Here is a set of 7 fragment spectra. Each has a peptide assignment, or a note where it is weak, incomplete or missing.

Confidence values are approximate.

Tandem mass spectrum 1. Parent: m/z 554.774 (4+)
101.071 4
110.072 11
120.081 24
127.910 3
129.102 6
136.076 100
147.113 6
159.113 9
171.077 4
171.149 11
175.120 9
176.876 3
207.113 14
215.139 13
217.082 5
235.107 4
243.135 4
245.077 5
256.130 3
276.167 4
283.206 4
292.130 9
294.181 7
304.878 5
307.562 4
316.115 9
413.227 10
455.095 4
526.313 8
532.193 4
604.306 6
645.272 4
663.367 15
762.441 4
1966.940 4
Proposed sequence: N[Deamidated]TDEALLAYQNGYVHLHTR (secure, 98%)
Molecular formula: C97H146N28O32 | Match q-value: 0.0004 | Order taken from the database: N1-T2, D3-A5, L7-Y13
Labelled peaks: Imm-Q 101.07, Imm-H 110.07, Imm-Y 136.08, y1 175.12, y3(2+) 207.11, b2 217.08, int. AY 235.11, int. DE 245.08, y2 276.17, int. YQ 292.13, int. DEA 316.12, y3 413.23, y4 526.31, b5 532.19, y10-17(2+) 604.31, b6 645.27, y5 663.37, y6 762.44

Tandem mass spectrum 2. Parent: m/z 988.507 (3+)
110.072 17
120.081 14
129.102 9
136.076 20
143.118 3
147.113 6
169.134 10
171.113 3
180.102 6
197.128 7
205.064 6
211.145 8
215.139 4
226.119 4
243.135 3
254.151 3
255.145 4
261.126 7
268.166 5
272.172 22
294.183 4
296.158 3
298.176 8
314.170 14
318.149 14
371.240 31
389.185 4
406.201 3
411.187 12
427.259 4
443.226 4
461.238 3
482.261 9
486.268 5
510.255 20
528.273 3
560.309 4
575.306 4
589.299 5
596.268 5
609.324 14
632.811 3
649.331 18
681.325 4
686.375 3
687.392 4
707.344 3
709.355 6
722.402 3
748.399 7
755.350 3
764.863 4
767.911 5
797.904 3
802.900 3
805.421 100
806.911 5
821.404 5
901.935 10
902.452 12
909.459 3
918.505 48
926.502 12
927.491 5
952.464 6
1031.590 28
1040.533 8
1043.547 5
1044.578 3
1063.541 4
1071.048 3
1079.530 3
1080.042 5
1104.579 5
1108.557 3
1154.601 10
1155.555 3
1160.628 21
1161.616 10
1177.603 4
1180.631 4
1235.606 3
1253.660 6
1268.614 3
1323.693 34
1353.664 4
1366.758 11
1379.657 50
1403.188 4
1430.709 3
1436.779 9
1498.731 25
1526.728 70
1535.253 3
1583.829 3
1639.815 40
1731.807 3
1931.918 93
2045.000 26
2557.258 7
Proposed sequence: IAEIVNREDHSDFLYELLGVYDVPR with an M+1 precursor (secure, 99%)
Molecular formula: C134H204N34O42 | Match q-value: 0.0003 | Order taken from the database: I1-E3, V5-D9, P24-R25
Labelled peaks: Imm-H 110.07, Imm-F 120.08, Imm-Y 136.08, int. LG-28 143.12, int. VP-28 169.13, int. LG 171.11, int. VP 197.13, int. EI-28 215.14, int. EI 243.14, y2-17 255.15, y2 272.17, b3-18 296.16, b3 314.17, y3 371.24, int. LYE 406.20, b4 427.26, y4 486.27, b10(2+) 589.30, b11(2+) 632.81, y5 649.33, b12-18(2+) 681.33, y6 748.40, b13-17(2+) 755.35, y7 805.42, b15(2+) 901.94, y8 918.51, y9 1031.59, b9 1040.53, y10 1160.63, b10 1177.60, y21(2+) 1268.61, y11 1323.69, b12 1379.66, y12 1436.78, a13 1498.73, b13 1526.73, y13 1583.83, b14 1639.82, b16 1931.92, b17 2045.00

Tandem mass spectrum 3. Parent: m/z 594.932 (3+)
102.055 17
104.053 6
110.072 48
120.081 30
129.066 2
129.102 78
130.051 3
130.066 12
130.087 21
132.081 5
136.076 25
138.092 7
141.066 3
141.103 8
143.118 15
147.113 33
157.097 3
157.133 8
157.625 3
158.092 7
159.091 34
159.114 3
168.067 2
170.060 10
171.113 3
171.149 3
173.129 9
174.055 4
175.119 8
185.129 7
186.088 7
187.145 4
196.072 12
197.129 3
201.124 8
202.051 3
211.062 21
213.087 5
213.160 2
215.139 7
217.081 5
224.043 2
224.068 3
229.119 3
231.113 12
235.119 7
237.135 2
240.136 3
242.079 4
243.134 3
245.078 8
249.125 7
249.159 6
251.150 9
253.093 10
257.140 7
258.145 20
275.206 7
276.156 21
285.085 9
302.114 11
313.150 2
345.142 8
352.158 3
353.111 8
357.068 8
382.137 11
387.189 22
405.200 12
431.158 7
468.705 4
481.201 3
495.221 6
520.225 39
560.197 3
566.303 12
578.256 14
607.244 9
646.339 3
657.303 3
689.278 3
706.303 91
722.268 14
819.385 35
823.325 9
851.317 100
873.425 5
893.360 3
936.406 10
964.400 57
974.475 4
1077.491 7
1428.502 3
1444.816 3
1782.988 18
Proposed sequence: N[Ammonia-loss]GSEVHDEIIWDEEK (favoured, 70%)
Labelled peaks: Imm-E 102.06, Imm-H 110.07, y1-18 129.10, y2-17(2+) 130.07, y1-17 130.09, y1 147.11, Imm-W 159.09, int. EV-28 201.12, int. EI-28 215.14, int. SE 217.08, b3-18 224.07, int. EV 229.12, int. VH 237.14, b3 242.08, int. EI 243.13, int. DE 245.08, int. HD 253.09, y2-18 258.15, y2 276.16, int. WD 302.11, y5-17(2+) 345.14, int. VHD 352.16, b4-18 353.11, int. HDE 382.14, y3-18 387.19, y3 405.20, int. WDE 431.16, int. EVHD 481.20, int. HDEI 495.22, y4 520.23, int. WDEE 560.20, b6 607.24, y10(2+) 657.30, y5-17 689.28, y5 706.30, b7 722.27, y6 819.39, a8 823.33, b8 851.32, a9 936.41, b9 964.40, b10 1077.49

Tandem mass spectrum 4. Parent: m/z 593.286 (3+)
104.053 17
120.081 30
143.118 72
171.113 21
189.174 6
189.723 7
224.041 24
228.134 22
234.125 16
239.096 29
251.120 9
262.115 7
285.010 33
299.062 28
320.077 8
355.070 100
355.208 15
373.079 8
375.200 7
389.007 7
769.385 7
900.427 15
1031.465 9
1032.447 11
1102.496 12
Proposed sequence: AVLNFMAMMEN[Deamidated]AVHAK (favoured, 80%)
Labelled peaks: Imm-M 104.05, Imm-F 120.08, a2 143.12, b2 171.11, y3 355.21, int. LNF 375.20, y7 769.39, y8 900.43, y9 1031.47, y10 1102.50

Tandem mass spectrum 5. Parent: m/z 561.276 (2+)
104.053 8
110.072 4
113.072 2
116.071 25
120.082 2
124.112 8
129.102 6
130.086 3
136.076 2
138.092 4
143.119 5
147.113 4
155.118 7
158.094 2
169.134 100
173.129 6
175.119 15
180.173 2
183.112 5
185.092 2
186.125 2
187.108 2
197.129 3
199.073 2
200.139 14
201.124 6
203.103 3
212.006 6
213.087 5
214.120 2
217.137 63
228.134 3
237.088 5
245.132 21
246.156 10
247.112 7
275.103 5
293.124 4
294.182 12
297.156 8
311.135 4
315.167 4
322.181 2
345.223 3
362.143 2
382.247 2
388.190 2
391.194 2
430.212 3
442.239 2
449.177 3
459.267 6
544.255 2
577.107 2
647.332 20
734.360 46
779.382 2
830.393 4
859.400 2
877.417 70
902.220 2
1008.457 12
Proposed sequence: LME[Methyl]SGMNVAR (probable, 90%)
Molecular formula: C45H80N14O15S2 | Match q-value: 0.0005 | Order taken from the database: G5-M6
Labelled peaks: Imm-M 104.05, y1-17 158.09, y1 175.12, int. NV-28 186.13, int. NV 214.12, a2 217.14, b2 245.13, y2 246.16, int. ME[Methyl]-28 247.11, int. ME[Methyl] 275.10, y3 345.22, b3 388.19, y8-18(2+) 430.21, y4-17 442.24, y4 459.27, y6 647.33, y7 734.36, y8-18 859.40, y8 877.42, y9 1008.46

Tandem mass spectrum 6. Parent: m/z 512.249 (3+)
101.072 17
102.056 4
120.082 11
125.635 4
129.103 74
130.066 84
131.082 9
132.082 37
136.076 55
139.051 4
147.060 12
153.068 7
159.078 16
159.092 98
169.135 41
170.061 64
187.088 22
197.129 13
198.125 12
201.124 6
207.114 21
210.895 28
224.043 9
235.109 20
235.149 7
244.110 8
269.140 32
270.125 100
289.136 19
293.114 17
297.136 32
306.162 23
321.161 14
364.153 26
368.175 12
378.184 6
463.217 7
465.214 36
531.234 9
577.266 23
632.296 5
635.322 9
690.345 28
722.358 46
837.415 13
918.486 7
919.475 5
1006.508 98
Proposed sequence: ASSGWQPVSGISGC[+71.0371]K (probable, 90%)
Labelled peaks: Imm-Q 101.07, y1-18 129.10, a2 131.08, b2 159.08, Imm-W 159.09, y2 321.16, y3 378.18, y4 465.21, y6 635.32, y7 722.36, y9 918.49

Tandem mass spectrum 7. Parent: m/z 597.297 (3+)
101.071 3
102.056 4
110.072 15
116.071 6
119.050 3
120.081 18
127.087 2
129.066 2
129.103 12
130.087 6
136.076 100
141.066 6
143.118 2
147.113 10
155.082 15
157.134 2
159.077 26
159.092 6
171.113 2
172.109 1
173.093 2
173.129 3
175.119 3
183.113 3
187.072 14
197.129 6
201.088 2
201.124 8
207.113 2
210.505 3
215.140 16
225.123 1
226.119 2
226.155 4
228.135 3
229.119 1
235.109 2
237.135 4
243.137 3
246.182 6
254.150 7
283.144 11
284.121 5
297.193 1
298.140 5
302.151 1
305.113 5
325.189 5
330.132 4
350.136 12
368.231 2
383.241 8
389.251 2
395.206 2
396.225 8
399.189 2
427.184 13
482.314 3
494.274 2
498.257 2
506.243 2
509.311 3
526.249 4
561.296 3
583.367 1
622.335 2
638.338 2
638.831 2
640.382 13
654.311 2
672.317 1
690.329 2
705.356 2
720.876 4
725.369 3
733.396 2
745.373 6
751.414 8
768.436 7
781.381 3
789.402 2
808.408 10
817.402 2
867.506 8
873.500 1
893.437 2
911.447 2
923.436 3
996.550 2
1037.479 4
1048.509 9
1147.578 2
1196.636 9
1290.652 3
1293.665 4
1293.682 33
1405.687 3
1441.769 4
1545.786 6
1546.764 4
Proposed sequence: DAYFPGE[Methyl]EVQGTVHVK (favoured, 80%) / DAYFPGEE[Methyl]VQGTVHVK (outside chance, 5%)
Same sequence; the site is what is uncertain.
Labelled peaks for the first candidate: Imm-Q 101.07, Imm-E 102.06, Imm-H 110.07, Imm-F 120.08, int. PG-28 127.09, y1-18 129.10, y1-17 130.09, Imm-Y 136.08, y1 147.11, int. PG 155.08, a2 159.08, int. GE[Methyl]-28 173.09, int. TV-28 173.13, int. TV-18 183.11, b2 187.07, int. GE[Methyl] 201.09, int. TV 201.12, int. AY-28 207.11, int. VQ 228.14, int. EV 229.12, int. AY 235.11, int. VH 237.14, y2 246.18, int. PGE[Methyl] 298.14, int. FPG 302.15, int. GE[Methyl]E 330.13, b3 350.14, y3 383.24, int. GTVH 395.21, int. PGE[Methyl]E 427.18, y4 482.31, int. PGE[Methyl]EV 526.25, y12-18(2+) 638.34, y12-17(2+) 638.83, y6 640.38, int. PGE[Methyl]EVQ 654.31, y13(2+) 720.88, y7-17 751.41, y7 768.44, y8 867.51, y9 996.55, y11 1196.64, y12 1293.68

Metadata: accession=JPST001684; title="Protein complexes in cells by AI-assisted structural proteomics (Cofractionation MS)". Taxonomy: Bacillus subtilis subsp. subtilis str. 168. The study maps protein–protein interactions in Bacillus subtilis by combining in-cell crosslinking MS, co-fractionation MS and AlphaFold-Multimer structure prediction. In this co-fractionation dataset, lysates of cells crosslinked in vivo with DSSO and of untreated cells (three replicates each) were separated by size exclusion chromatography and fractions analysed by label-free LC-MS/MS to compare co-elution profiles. The peptides come from proteins digested with trypsin. The measurements were made on Q Exactive.